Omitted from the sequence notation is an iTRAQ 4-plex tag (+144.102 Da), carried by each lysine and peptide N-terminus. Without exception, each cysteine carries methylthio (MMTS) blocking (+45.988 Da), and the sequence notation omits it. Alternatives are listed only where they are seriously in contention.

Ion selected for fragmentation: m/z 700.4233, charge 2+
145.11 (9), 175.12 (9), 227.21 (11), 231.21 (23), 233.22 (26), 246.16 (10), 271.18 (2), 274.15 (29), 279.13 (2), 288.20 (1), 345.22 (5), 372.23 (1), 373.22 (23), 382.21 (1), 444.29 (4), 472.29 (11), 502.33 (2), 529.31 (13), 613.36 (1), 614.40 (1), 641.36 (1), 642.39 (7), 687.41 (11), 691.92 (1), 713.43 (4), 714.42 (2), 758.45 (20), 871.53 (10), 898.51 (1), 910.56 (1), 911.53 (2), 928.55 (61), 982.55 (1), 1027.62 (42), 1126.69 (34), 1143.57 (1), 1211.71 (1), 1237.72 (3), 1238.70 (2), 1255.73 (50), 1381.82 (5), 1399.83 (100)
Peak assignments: 1399.83 [p], 928.55 [y9], 1027.62 [y10], 1126.69 [y11], 274.15 [b1], 373.22 [b2], 758.45 [y7], 529.31 [b4], 472.29 [b3], 687.41 [y6], 871.53 [y8], 246.16 [a1], 175.12 [y1], 145.11 [intact tag], 642.39 [b5], 345.22 [a2], 713.43 [b6], 444.29 [a3], 271.18 [y2-17], 502.33 [y4], 911.53 [y9-17], 288.20 [y2], 614.40 [a5], 898.51 [b8], 613.36 [y5-17]
Possible peptides:
* EVVGLAGQTLLR (0.99)
Modified residues: only the fixed ones
Chemical formula: C59[13C]3H110N17[15N]O18
Theoretical neutral mass: 1398.8316 Da
Precursor mass error: +0.3 ppm
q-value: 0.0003
Protein's organism: Triticum turgidum
Stretches of unproven order: G7-Q8, T9-L10

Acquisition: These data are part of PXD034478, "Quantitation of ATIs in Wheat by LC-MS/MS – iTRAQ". The study covers Triticum aestivum and Triticum turgidum subsp. durum. Conditions of this sample: material: wholemeal flour (grain); extract: total extractable protein (50% 1-propanol, Tris-HCl, DTT), tryptic peptides; itraq mix: control cultivar (114, 116) and ATI-silenced line (115, 117). The proteins underwent trypsin digestion. What were the spectra measured on? Q Exactive HF.